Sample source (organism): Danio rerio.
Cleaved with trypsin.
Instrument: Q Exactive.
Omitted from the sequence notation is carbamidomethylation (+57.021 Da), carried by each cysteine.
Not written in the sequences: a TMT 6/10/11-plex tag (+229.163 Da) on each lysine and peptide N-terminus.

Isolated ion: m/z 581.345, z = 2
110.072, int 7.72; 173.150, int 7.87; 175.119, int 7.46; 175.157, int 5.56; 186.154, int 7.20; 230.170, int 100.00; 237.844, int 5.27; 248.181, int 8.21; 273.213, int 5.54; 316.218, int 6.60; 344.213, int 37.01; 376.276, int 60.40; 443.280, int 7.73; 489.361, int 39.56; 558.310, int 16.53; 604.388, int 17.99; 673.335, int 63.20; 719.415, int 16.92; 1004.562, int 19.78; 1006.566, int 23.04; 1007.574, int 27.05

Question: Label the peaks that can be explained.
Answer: y1 +K (376.276) | y2 +L (489.361) | y3 +D (604.388) | y4 +D (719.415) | b3 +GVG (443.280) | b4 +D (558.310) | b5 +D (673.335) | whole tag (230.170)

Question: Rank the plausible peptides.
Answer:
  GVGDDLK - 0.95